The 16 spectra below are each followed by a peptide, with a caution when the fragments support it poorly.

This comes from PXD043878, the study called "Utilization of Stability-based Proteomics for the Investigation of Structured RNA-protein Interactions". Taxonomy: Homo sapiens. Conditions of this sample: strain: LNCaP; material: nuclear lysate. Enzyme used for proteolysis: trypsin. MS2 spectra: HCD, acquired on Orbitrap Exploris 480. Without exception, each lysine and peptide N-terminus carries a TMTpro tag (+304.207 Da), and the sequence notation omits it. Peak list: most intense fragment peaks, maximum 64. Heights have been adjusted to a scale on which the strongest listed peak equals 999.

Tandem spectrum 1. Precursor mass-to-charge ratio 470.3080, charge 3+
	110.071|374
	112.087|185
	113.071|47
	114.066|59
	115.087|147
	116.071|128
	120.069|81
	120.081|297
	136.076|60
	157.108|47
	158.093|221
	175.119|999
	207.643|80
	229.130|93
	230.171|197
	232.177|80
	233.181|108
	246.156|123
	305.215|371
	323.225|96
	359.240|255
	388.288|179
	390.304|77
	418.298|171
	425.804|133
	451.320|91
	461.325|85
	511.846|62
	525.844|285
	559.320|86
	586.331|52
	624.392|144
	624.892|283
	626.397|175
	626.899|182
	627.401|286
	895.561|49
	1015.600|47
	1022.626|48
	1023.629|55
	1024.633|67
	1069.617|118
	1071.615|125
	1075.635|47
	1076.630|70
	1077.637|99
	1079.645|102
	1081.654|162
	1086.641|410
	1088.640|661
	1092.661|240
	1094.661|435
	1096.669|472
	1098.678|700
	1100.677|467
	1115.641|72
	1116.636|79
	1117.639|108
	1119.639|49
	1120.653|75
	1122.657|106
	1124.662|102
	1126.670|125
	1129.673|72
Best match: LKAEIAR - 0.70; alternatively LKAELAR - 0.25
The I/L forms fit the peaks equally well.
Measured neutral mass: 1407.902 Da
Matched peaks for the leading candidate: 175.119 [y1]; 246.156 [y2]; 359.240 [y3]; 559.320 [y5]; 418.298 [b1]; 425.804 [b2++]; 461.325 [b3++]; 525.844 [b4++]; 157.108 [y1-H2O]; 158.093 [y1-NH3]; 229.130 [y2-NH3]; 390.304 [a1]; 112.087 [imm. R-NH3]; 305.215 [tag ion]

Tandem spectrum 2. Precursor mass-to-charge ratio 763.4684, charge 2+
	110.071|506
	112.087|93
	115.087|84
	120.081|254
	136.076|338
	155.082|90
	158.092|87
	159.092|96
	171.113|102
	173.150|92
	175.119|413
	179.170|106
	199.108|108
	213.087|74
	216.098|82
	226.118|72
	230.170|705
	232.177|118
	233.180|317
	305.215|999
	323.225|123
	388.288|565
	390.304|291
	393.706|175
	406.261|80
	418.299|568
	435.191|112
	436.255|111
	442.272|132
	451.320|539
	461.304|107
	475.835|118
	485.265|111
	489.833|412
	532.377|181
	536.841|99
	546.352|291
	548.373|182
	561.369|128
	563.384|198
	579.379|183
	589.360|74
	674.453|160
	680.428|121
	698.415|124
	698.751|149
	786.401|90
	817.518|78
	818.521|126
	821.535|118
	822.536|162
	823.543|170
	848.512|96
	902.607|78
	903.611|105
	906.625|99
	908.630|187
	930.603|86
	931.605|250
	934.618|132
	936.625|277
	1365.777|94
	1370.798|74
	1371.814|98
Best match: LQKLPTSM - 0.60; alternatively IISSIEQK - 0.10; alternatively something else - 0.30
The fragments do not clearly separate these candidates.
Measured neutral mass: 1524.922 Da
Matched peaks for the leading candidate: 435.191 [y4]; 418.299 [b1]; 546.352 [b2]; 680.428 [b7-NH3++]; 390.304 [a1]; 305.215 [tag ion]

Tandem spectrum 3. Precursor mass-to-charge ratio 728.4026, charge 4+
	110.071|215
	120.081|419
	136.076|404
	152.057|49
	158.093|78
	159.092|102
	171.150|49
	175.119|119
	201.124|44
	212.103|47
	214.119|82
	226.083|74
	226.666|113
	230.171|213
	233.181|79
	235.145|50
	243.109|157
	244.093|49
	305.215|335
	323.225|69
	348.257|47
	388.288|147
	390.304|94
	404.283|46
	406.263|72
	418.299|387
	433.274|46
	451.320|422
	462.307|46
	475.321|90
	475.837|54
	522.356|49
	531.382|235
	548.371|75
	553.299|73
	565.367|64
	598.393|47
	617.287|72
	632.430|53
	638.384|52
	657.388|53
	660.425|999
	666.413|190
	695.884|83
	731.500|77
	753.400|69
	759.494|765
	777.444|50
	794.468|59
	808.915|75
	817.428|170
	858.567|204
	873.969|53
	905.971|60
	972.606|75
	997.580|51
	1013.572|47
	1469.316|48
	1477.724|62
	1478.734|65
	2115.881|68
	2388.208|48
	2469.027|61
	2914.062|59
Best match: ILEVVNQIQDEERM(ox)VQSQK - 0.99
Theoretical neutral mass: 2909.5778 Da | Matched intensity: 52% | Cleavages seen: 10 of 18 | Protein match: Endonuclease domain-containing 1 protein (ENDOD1, O94919) | Position in protein: 282-300 | Measured neutral mass: 2909.581 Da
Matched peaks: 451.320 [y1]; 666.413 [y3]; 794.468 [y4]; 905.971 [y12++]; 418.299 [b1]; 531.382 [b2]; 660.425 [b3]; 759.494 [b4]; 858.567 [b5]; 972.606 [b6]; 777.444 [y4-NH3]; 873.969 [y12-CH4SO++]; 390.304 [a1]; 632.430 [a3]; 731.500 [a4]; 214.119 [int. VN]; 243.109 [int. NQ]; 244.093 [int. QD]; 305.215 [tag ion]

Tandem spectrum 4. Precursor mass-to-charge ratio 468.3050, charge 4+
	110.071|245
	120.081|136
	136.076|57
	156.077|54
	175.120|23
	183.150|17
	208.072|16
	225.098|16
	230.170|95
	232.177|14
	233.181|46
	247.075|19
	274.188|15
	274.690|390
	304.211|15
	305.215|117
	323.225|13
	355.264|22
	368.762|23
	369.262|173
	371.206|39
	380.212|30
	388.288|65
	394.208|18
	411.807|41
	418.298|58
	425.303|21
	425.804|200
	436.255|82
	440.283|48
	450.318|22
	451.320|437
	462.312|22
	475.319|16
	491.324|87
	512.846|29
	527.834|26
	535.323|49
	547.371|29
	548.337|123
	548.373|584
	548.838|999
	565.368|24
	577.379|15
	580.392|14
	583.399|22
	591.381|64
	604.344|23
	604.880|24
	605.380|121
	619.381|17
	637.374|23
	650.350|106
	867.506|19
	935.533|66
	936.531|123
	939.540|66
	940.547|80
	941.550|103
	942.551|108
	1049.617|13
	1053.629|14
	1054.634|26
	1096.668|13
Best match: KLMDLLPK - 0.99
Theoretical neutral mass: 1869.1943 Da | Matched intensity: 56% | Cleavages seen: 7 of 7 | Protein match: Cleavage and polyadenylation specificity factor subunit 6 (CPSF6, Q16630) | Position in protein: 139-146 | Measured neutral mass: 1869.191 Da
Matched peaks: 451.320 [y1]; 548.373 [y2]; 274.690 [y2++]; 369.262 [b1++]; 425.804 [b2++]; 491.324 [b3++]; 1096.668 [b4]; 548.838 [b4++]; 605.380 [b5++]; 247.075 [int. MD]; 305.215 [tag ion]

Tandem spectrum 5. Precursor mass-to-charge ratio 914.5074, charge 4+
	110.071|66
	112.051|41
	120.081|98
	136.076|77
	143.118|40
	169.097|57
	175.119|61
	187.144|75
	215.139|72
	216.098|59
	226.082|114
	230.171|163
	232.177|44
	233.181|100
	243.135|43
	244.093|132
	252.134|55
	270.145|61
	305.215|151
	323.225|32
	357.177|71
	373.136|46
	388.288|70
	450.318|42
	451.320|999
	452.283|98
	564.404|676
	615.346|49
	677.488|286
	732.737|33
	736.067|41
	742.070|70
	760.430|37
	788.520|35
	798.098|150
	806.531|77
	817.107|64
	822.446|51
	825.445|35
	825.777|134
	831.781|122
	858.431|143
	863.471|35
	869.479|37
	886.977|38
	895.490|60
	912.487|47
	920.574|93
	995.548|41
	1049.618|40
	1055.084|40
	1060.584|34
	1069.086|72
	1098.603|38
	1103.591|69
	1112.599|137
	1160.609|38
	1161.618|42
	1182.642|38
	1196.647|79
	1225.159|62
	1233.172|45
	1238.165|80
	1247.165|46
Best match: FYQDLKDRDVTFSPATIENELIK - 0.99
Theoretical neutral mass: 3654.0126 Da | Matched intensity: 75% | Cleavages seen: 15 of 22 | Protein match: Mesencephalic astrocyte-derived neurotrophic factor (MANF, P55145) | Position in protein: 40-62 | Measured neutral mass: 3654.000 Da
Matched peaks: 451.320 [y1]; 564.404 [y2]; 677.488 [y3]; 806.531 [y4]; 920.574 [y5]; 1049.618 [y6]; 452.283 [b1]; 615.346 [b2]; 858.431 [b4]; 895.490 [b9++]; 995.548 [b11++]; 1069.086 [b12++]; 1112.599 [b13++]; 742.070 [b13+++]; 1196.647 [b15++]; 798.098 [b15+++]; 1247.165 [b16++]; 831.781 [b16+++]; 869.479 [b17+++]; 912.487 [b18+++]; 788.520 [y4-H2O]; 886.977 [b9-NH3++]; 1103.591 [b13-H2O++]; 1238.165 [b16-H2O++]; 169.097 [int. PA]; 187.144 [int. TI-CO]; 215.139 [int. TI]; 216.098 [int. QD-CO]; 243.135 [int. IE]; 244.093 [int. QD]; 252.134 [int. PAT-H2O]; 270.145 [int. PAT]; 357.177 [int. QDL]; 373.136 [int. ENE]; 120.081 [imm. F]; 136.076 [imm. Y]; 305.215 [tag ion]

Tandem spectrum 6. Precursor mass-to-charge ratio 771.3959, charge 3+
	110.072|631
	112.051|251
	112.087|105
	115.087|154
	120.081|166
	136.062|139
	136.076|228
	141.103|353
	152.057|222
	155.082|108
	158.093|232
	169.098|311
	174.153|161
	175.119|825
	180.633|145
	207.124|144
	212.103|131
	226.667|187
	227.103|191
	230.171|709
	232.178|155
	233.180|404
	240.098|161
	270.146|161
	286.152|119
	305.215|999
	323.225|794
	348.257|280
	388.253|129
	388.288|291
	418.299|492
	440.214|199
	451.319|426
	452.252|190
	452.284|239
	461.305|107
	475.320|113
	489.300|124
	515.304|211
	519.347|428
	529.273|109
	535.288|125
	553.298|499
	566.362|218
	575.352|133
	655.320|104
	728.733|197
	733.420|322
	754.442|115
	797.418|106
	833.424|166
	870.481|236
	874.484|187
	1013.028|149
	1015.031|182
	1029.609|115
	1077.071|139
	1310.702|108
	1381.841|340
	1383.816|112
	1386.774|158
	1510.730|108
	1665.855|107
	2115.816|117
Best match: LTPEEM(ox)M(ox)DSSTFKR - 0.90
Theoretical neutral mass: 2311.1685 Da | Matched intensity: 24% | Cleavages seen: 5 of 13 | Protein match: Nipped-B-like protein (NIPBL, Q6KC79) | Position in protein: 1188-1201 | Measured neutral mass: 2311.166 Da
Matched peaks: 175.119 [y1]; 1029.609 [y6]; 515.304 [y6++]; 418.299 [b1]; 519.347 [b2]; 874.484 [b5]; 158.093 [y1-NH3]; 112.087 [imm. R-NH3]; 120.081 [imm. F]; 305.215 [tag ion]

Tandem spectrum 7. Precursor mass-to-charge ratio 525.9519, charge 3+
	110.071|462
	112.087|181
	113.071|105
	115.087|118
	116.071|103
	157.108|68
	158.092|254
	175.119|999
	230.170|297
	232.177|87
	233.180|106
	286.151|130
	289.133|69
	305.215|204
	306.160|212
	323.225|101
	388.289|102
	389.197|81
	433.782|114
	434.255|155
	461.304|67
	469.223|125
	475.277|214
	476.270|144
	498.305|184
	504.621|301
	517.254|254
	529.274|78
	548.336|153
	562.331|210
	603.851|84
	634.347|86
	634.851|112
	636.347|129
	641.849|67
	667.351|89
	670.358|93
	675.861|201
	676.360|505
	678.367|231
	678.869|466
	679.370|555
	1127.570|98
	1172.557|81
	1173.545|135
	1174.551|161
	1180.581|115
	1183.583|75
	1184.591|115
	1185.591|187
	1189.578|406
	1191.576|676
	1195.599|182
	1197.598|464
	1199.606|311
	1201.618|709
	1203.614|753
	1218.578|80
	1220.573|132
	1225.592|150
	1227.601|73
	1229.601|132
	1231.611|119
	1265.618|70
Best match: EKEQM(ox)MR - 0.99
Theoretical neutral mass: 1574.8406 Da | Matched intensity: 24% | Cleavages seen: 6 of 6 | Protein match: Ezrin (EZR, P15311) | Position in protein: 336-342 | Measured neutral mass: 1574.834 Da
Matched peaks: 175.119 [y1]; 306.160 [y2]; 434.255 [b1]; 433.782 [b2++]; 498.305 [b3++]; 562.331 [b4++]; 157.108 [y1-H2O]; 158.092 [y1-NH3]; 289.133 [y2-NH3]; 389.197 [y3-CH4SO]; 517.254 [y4-CH4SO]; 504.621 [p-CH4SO+++]; 112.087 [imm. R-NH3]; 305.215 [tag ion]

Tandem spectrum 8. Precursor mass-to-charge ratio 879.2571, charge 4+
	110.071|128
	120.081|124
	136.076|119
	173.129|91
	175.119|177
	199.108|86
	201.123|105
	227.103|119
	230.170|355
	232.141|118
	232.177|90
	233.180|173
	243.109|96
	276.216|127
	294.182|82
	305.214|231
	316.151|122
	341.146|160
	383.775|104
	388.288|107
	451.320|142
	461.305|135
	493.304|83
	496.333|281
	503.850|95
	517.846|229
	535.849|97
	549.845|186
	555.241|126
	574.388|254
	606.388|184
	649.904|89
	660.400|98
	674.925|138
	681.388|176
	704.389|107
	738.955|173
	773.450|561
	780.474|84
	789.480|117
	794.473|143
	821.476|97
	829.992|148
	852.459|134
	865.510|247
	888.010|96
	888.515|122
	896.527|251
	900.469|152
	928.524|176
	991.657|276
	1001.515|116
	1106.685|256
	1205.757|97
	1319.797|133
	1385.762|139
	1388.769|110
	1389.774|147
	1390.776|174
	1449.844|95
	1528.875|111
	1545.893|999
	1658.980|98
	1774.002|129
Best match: M(ox)KTILSNQTVDIPENVDITLKGR - 0.99
Theoretical neutral mass: 3513.0058 Da | Matched intensity: 52% | Cleavages seen: 14 of 22 | Protein match: Large ribosomal subunit protein uL6 (RPL9, P32969) | Position in protein: 1-23 | Measured neutral mass: 3512.999 Da
Matched peaks: 175.119 [y1]; 232.141 [y2]; 991.657 [y6]; 496.333 [y6++]; 1106.685 [y7]; 1205.757 [y8]; 1319.797 [y9]; 660.400 [y9++]; 1545.893 [y11]; 773.450 [y11++]; 1658.980 [y12]; 829.992 [y12++]; 1774.002 [y13]; 493.304 [b3++]; 549.845 [b4++]; 606.388 [b5++]; 649.904 [b6++]; 821.476 [b9++]; 928.524 [b11++]; 1528.875 [y11-NH3]; 173.129 [int. LS-CO]; 199.108 [int. PE-CO]; 201.123 [int. LS]; 227.103 [int. PE]; 243.109 [int. NQ]; 316.151 [int. TVD]; 341.146 [int. PEN]; 555.241 [int. PENVD]; 305.214 [tag ion]

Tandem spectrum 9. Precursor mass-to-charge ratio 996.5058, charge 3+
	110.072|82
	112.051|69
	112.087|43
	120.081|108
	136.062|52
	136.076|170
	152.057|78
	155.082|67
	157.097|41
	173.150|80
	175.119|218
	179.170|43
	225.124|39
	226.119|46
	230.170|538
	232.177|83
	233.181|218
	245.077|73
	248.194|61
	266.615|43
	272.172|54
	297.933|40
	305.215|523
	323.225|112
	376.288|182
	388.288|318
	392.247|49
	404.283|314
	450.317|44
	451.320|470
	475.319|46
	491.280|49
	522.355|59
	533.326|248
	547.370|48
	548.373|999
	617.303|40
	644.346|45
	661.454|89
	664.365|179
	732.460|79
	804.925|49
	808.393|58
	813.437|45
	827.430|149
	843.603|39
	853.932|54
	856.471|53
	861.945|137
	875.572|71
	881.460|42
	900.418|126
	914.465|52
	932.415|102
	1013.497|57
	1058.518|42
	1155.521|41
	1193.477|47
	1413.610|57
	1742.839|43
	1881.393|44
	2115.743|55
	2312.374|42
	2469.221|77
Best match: VEMYSGSDDDDDFNKLPK - 0.99
Theoretical neutral mass: 2986.5052 Da | Matched intensity: 46% | Cleavages seen: 9 of 17 | Protein match: Eukaryotic translation initiation factor 5B (EIF5B, O60841) | Position in protein: 131-148 | Measured neutral mass: 2986.496 Da
Matched peaks: 451.320 [y1]; 548.373 [y2]; 661.454 [y3]; 404.283 [b1]; 533.326 [b2]; 664.365 [b3]; 827.430 [b4]; 914.465 [b5]; 1058.518 [b7]; 376.288 [a1]; 120.081 [imm. F]; 136.076 [imm. Y]; 305.215 [tag ion]

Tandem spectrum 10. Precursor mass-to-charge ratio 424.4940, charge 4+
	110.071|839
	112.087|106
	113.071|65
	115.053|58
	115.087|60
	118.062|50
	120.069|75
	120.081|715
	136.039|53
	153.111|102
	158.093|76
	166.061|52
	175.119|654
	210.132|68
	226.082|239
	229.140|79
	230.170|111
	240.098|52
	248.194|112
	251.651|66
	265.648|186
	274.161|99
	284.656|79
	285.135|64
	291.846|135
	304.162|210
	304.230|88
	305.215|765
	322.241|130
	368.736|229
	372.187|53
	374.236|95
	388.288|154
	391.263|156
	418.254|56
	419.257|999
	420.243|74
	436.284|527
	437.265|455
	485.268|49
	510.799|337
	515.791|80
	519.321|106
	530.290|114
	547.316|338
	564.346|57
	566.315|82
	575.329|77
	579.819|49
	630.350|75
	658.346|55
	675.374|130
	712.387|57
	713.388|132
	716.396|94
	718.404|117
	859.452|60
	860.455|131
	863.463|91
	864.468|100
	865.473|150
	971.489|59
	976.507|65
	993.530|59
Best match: NQQFHKER - 0.99
Theoretical neutral mass: 1693.9509 Da | Matched intensity: 62% | Cleavages seen: 7 of 7 | Protein match: Non-POU domain-containing octamer-binding protein (NONO, Q15233) | Position in protein: 244-251 | Measured neutral mass: 1693.947 Da
Matched peaks: 175.119 [y1]; 304.162 [y2]; 368.736 [y3++]; 437.265 [y4++]; 291.846 [y4+++]; 510.799 [y5++]; 419.257 [b1]; 547.316 [b2]; 675.374 [b3]; 158.093 [y1-NH3]; 566.315 [y6-NH3++]; 630.350 [y7-NH3++]; 530.290 [b2-NH3]; 658.346 [b3-NH3]; 391.263 [a1]; 519.321 [a2]; 420.243 [p-NH3++++]; 285.135 [int. FH]; 110.071 [imm. H]; 112.087 [imm. R-NH3]; 120.081 [imm. F]; 305.215 [tag ion]

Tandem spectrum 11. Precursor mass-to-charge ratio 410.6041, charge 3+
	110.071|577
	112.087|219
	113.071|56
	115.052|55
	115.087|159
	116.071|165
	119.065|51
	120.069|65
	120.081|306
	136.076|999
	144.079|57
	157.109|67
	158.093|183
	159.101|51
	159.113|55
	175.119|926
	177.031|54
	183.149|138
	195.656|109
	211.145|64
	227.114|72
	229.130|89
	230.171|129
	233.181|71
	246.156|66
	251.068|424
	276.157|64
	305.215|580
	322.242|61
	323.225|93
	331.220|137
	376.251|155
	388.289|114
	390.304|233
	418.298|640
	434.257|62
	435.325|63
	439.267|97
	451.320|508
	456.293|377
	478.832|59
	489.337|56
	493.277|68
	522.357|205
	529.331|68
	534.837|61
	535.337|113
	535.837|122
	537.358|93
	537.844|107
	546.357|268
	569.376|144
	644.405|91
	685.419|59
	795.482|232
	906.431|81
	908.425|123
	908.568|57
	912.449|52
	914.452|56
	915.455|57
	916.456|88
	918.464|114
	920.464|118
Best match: LSRLPLAR - 0.99
Theoretical neutral mass: 1228.7940 Da | Matched intensity: 38% | Cleavages seen: 5 of 7 | Protein match: DNA polymerase epsilon subunit 4 (POLE4, Q9NR33) | Position in protein: 38-45 | Measured neutral mass: 1228.790 Da
Matched peaks: 175.119 [y1]; 246.156 [y2]; 456.293 [y4]; 569.376 [y5]; 418.298 [b1]; 331.220 [b3++]; 157.109 [y1-H2O]; 158.093 [y1-NH3]; 229.130 [y2-NH3]; 439.267 [y4-NH3]; 795.482 [y7-NH3]; 644.405 [b3-NH3]; 390.304 [a1]; 112.087 [imm. R-NH3]; 305.215 [tag ion]

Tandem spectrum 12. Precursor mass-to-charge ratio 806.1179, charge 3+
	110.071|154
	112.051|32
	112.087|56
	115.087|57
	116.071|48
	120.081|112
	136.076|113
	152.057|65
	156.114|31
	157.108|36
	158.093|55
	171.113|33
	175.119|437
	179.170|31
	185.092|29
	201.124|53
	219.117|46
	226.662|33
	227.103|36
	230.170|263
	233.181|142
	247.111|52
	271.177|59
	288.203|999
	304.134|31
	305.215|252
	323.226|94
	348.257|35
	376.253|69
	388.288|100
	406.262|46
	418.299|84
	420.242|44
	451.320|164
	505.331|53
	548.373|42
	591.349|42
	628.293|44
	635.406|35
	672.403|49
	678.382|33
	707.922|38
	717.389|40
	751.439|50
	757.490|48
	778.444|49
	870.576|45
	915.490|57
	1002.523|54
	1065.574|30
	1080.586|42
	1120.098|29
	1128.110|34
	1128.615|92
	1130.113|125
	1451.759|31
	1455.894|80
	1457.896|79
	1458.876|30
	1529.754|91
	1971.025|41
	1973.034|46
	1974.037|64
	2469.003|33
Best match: TVIRLPSGSGAASPTGSAVDIR - 0.90
Theoretical neutral mass: 2415.3406 Da | Matched intensity: 45% | Cleavages seen: 9 of 21 | Protein match: Neuroblast differentiation-associated protein AHNAK (AHNAK, Q09666) | Position in protein: 204-225 | Measured neutral mass: 2415.332 Da
Matched peaks: 175.119 [y1]; 288.203 [y2]; 717.389 [y7]; 915.490 [y9]; 1002.523 [y10]; 1529.754 [y17]; 406.262 [b1]; 505.331 [b2]; 672.403 [b11++]; 707.922 [b12++]; 751.439 [b13++]; 157.108 [y1-H2O]; 158.093 [y1-NH3]; 271.177 [y2-NH3]; 757.490 [b4-NH3]; 870.576 [b5-NH3]; 112.087 [imm. R-NH3]; 305.215 [tag ion]

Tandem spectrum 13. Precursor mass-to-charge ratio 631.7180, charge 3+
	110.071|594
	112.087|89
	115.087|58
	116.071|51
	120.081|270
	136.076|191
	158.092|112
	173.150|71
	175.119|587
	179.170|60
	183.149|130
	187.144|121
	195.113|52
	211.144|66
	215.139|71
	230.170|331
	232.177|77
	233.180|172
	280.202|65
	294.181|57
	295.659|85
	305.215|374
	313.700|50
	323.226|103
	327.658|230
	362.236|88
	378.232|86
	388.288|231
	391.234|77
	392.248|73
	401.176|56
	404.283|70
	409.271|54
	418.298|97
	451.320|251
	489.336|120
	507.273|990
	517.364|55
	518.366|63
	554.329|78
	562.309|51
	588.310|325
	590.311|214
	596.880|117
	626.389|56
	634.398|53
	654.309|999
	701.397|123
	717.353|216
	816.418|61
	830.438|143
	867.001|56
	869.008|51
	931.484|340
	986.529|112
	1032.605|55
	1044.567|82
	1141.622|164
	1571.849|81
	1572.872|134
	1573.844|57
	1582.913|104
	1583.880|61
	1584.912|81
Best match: GKIGLDFCK - 0.90
Theoretical neutral mass: 1892.1375 Da | Matched intensity: 14% | Cleavages seen: 6 of 8 | Measured neutral mass: 1892.132 Da
Matched peaks: 451.320 [y1]; 554.329 [y2]; 701.397 [y3]; 816.418 [y4]; 986.529 [y6]; 362.236 [b1]; 596.880 [b6++]; 120.081 [imm. F]; 305.215 [tag ion]

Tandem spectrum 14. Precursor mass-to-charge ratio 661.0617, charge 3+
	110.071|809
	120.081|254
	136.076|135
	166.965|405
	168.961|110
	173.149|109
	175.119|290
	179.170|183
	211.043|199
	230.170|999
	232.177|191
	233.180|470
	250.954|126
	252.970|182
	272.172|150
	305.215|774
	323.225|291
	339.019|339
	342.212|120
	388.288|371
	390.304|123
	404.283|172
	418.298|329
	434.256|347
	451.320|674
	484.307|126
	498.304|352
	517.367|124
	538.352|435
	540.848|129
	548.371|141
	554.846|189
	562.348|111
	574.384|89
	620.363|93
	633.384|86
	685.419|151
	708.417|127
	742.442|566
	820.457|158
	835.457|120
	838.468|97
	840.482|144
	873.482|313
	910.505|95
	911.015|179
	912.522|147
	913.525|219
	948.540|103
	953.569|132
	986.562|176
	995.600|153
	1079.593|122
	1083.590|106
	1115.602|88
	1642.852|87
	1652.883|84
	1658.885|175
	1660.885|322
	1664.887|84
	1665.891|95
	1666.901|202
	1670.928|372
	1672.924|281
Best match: EKELMGFSK - 0.99
Theoretical neutral mass: 1980.1536 Da | Matched intensity: 31% | Cleavages seen: 8 of 8 | Protein match: Structural maintenance of chromosomes protein 4 (SMC4, Q9NTJ3) | Position in protein: 482-490 | Measured neutral mass: 1980.163 Da
Matched peaks: 451.320 [y1]; 538.352 [y2]; 685.419 [y3]; 742.442 [y4]; 873.482 [y5]; 986.562 [y6]; 1115.602 [y7]; 434.256 [b1]; 995.600 [b3]; 498.304 [b3++]; 554.846 [b4++]; 620.363 [b5++]; 120.081 [imm. F]; 305.215 [tag ion]

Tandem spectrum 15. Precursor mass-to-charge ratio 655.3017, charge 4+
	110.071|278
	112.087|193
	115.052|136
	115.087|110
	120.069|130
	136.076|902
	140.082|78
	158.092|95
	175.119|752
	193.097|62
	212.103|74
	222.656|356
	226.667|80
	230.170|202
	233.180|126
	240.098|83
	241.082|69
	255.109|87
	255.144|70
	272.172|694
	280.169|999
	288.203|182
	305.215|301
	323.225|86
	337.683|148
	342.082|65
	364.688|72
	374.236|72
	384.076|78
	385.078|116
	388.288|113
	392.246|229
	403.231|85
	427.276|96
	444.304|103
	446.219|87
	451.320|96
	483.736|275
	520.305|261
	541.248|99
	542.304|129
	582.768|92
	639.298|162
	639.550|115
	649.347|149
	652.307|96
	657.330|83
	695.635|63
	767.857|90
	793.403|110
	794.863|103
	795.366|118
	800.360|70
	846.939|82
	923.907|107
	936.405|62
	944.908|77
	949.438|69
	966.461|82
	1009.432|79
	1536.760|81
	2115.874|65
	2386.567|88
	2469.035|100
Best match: SQESGYYDRM(ox)DYEDDRLR - 0.99
Theoretical neutral mass: 2617.1675 Da | Matched intensity: 57% | Cleavages seen: 11 of 17 | Protein match: Matrin-3 (MATR3, P43243) | Position in protein: 208-225 | Measured neutral mass: 2617.178 Da
Matched peaks: 175.119 [y1]; 288.203 [y2]; 444.304 [y3]; 222.656 [y3++]; 280.169 [y4++]; 337.683 [y5++]; 966.461 [y7]; 483.736 [y7++]; 541.248 [y8++]; 392.246 [b1]; 520.305 [b2]; 649.347 [b3]; 793.403 [b5]; 158.092 [y1-NH3]; 427.276 [y3-NH3]; 542.304 [y4-NH3]; 657.330 [y5-NH3]; 949.438 [y7-NH3]; 639.298 [p-CH4SO++++]; 112.087 [imm. R-NH3]; 136.076 [imm. Y]; 305.215 [tag ion]; 639.550 [p-CH4SO++++ isotope]

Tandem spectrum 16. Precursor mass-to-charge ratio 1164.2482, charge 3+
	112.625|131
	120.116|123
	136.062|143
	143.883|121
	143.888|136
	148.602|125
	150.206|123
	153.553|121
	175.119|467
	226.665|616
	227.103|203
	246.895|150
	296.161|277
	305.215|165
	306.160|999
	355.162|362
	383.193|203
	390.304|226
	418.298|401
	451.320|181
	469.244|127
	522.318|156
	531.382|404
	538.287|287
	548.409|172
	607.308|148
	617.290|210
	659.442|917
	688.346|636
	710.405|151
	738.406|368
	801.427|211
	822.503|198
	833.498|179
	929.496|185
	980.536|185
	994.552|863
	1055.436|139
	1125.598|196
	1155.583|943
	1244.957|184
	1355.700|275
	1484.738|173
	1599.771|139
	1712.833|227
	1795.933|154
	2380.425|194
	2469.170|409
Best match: LLQYGDMEEGASPPTLESLPEQLPVADMR - 0.99
Theoretical neutral mass: 3489.7332 Da | Matched intensity: 64% | Cleavages seen: 15 of 28 | Protein match: Engulfment and cell motility protein 3 (ELMO3, Q96BJ8) | Position in protein: 572-600 | Measured neutral mass: 3489.723 Da
Matched peaks: 175.119 [y1]; 306.160 [y2]; 688.346 [y6]; 801.427 [y7]; 929.496 [y8]; 1155.583 [y10]; 1355.700 [y12]; 1484.738 [y13]; 1795.933 [y16]; 418.298 [b1]; 531.382 [b2]; 659.442 [b3]; 822.503 [b4]; 994.552 [b6]; 1125.598 [b7]; 390.304 [a1]; 227.103 [int. PE]; 296.161 [int. PPT]; 355.162 [int. PEQ]; 383.193 [int. SPPT]; 538.287 [int. PPTLE]; 305.215 [tag ion]